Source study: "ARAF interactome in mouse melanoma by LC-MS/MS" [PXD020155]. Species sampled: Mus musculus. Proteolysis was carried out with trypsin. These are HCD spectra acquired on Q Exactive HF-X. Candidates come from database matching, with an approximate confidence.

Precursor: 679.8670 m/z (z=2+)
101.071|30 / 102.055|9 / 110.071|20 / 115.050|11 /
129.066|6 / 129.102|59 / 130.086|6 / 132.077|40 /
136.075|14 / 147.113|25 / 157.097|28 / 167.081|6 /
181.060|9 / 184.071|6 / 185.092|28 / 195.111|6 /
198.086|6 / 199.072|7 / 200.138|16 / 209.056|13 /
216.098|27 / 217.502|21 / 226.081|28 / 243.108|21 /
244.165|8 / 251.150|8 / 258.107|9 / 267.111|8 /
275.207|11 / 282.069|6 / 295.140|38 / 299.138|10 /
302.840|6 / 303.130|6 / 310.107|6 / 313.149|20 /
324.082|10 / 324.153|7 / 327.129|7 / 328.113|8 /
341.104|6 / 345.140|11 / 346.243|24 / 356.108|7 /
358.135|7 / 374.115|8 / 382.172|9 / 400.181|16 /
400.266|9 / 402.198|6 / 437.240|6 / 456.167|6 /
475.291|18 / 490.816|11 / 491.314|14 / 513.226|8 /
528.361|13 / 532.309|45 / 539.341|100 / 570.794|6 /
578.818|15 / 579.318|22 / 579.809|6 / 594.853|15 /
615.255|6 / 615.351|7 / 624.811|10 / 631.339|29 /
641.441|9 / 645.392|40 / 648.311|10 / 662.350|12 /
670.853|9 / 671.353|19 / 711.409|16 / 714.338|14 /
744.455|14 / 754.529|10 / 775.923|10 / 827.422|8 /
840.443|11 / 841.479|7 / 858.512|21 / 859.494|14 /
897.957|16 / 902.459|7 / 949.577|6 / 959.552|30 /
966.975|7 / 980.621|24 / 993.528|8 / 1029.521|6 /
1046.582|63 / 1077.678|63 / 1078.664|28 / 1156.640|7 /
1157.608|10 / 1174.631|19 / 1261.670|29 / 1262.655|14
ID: QKLDNDLKQEK
Assignment confidence: 0.80
Interpreted peaks: {"y1": 147.113, "y4": 532.309, "y5": 645.392, "b6": 714.338, "b7": 827.422, "y1-H2O": 129.102, "y1-NH3": 130.086, "a1": 101.071, "prec-H2O²⁺": 670.853, "prec-NH3²⁺": 671.353, "imm. E": 102.055}
Probable co-eluting peptide: NQDEESQEPPELLKRPK (3+, m/z 679.68): b2 243.108, y2 244.165, b3 358.135, y3 400.266, y4 528.361, y5 641.441, y6 754.529, y8 980.621, y9 1077.678